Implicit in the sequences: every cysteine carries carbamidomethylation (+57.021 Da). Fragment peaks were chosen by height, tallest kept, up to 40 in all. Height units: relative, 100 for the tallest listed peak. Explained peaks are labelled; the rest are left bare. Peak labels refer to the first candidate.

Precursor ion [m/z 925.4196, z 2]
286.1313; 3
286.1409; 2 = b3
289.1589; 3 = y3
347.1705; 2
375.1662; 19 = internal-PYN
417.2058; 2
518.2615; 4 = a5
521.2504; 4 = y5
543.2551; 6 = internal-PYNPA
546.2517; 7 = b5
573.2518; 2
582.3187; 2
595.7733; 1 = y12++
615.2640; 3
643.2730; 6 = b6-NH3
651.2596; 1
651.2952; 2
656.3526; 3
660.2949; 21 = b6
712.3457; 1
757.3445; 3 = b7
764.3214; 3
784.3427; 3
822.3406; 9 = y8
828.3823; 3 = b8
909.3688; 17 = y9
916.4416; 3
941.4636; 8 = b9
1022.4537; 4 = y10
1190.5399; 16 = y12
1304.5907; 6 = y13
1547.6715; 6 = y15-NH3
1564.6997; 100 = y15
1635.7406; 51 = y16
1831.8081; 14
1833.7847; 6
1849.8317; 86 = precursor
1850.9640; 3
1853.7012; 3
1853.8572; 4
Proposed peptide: DVAPYNPALSGDETMGGR
Confidence in the match: near certain
Molecular formula: C77H120N22O29S
Theoretical neutral mass: 1848.8312 Da
Intensity explained: 87%
Cleavages seen: 10 of 17
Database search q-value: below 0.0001
Residues the ladder does not order: D1-V2, P4-Y5, G11-E13, T14-M15, G16-R18

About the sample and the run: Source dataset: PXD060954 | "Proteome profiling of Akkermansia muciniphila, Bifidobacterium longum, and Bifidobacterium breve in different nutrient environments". Taxon: Akkermansia muciniphila ATCC BAA-835. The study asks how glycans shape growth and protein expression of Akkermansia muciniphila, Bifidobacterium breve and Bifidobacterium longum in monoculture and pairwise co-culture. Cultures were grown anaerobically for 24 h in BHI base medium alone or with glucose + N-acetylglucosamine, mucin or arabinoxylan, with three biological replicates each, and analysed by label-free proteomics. The digestion used trypsin. Note that the instrument was timsTOF Pro.